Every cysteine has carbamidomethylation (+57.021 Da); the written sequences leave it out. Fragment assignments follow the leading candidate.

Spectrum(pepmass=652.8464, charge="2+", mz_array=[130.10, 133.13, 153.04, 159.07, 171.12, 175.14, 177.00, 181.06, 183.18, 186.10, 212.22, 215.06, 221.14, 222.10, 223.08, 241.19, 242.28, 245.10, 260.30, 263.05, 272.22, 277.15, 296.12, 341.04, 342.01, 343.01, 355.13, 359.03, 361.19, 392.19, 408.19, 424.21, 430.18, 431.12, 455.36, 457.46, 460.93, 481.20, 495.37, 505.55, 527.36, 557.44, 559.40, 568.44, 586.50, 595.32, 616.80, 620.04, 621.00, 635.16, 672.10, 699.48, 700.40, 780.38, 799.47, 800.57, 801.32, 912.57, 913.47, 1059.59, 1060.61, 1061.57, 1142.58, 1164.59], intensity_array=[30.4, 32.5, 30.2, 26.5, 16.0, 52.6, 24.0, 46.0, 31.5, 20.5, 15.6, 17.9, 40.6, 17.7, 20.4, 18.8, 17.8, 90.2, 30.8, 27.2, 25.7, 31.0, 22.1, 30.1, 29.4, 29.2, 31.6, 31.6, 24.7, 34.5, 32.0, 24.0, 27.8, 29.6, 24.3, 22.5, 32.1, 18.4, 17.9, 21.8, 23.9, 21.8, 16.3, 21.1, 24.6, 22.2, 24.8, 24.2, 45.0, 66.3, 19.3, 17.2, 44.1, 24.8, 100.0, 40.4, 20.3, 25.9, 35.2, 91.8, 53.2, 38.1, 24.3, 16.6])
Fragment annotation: y1 at 175.14; y6 at 699.48; y8 at 913.47; y8(2+) at 457.46; y9 at 1060.61; y10(2+) at 595.32; b2 at 245.10; b3 at 392.19; b9 at 1059.59; y10-H2O(2+) at 586.50; y9+i at 1061.57
What it could be:
#1 DEFLTKPEVAR (prob. 0.99)
Modified residues: none | Molecular formula: C58H93N15O19 | Precursor mass error: +0.8 ppm | Bonds covered: 6 of 10 | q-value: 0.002 | Source protein: Serine-protein kinase ATM (ATM, Q13315) | Residues: 2569-2579 | Protein's organism: Homo sapiens | Precursor neutral mass: 1303.678 Da | Residues the ladder does not order: L4-T5, K6-V9

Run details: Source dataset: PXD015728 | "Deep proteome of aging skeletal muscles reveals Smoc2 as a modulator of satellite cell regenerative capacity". Sample species: Homo sapiens. The digest was prepared with trypsin. Data were collected on Orbitrap Fusion Lumos. MS2 resolution: low (0.5 m/z tolerance).